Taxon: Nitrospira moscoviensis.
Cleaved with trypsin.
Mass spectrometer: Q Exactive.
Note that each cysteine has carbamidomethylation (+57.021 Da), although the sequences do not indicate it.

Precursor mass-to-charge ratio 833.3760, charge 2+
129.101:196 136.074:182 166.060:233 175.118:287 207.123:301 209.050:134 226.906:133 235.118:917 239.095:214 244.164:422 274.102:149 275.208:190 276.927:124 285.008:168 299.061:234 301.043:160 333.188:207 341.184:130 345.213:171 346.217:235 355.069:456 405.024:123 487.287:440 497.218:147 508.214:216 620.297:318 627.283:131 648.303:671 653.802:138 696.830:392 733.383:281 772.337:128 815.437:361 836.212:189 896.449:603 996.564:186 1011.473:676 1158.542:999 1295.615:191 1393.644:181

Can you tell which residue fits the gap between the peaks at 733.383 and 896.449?
Peak-to-peak difference 163.066; matches tyrosine (Y), residue mass 163.063.

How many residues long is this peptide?
Peptide length = 15 residues.

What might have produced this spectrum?
* GDTPHFDYISAEASR | very high

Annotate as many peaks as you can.
136.074 imm(Y) | 175.118 y1 | 207.123 internal PH-CO | 235.118 internal PH | 274.102 b3 | 333.188 y3 | 497.218 internal PHFD | 508.214 b5 | 620.297 y6 | 648.303 y11^2+ | 696.830 y12^2+ | 733.383 y7 | 896.449 y8 | 1011.473 y9 | 1158.542 y10

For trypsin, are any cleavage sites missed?
No missed cleavages.

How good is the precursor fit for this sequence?
Referenced to the computed m/z of 833.3788, the error is -3.4 ppm.

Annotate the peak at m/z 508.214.
The peak at m/z 508.214 comes from b5, that is, the first 5 residues (GDTPH), charge 1+.

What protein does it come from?
6,7-dimethyl-8-ribityllumazine synthase (ribE, A0A0K2G9T0), residues 84 to 98.